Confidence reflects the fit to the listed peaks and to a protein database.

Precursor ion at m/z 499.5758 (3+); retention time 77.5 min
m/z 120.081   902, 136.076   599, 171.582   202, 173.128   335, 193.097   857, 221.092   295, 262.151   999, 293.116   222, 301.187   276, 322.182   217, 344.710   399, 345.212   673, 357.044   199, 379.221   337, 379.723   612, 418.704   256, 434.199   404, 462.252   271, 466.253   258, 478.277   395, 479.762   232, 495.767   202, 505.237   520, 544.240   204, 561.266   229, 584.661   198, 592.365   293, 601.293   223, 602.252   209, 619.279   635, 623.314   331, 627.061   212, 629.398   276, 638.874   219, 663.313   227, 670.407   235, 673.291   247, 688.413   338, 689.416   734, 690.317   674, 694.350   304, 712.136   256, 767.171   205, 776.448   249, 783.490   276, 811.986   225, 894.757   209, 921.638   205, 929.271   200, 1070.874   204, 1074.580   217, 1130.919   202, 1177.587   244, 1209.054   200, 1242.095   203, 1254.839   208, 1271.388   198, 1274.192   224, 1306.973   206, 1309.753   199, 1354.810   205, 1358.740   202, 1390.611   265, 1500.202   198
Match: FGNELFVANAGDSR
Est. probability: 90%
Also possible: none
PTMs: none
Calculated monoisotopic mass: 1495.7056 Da
Precursor error: +0.0 ppm
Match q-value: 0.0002
Taxon: Chlamydomonas reinhardtii
Neutral mass: 1495.706 Da
Fragment ions: 262.151 = y2, 120.081 = immonium F, 690.317 = y7, 619.279 = y6, 505.237 = y5, 434.199 = y4, 673.291 = y7-NH3, 561.266 = b5, 602.252 = y6-NH3, 544.240 = b5-NH3

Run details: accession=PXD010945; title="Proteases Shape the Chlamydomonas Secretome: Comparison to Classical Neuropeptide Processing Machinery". The analysed material came from Chlamydomonas reinhardtii. Conditions of this sample: material: soluble secretome of mating gametes; extract: SDS-PAGE gel slice, tryptic digest. The proteins underwent trypsin digestion. Data acquired on Orbitrap Fusion.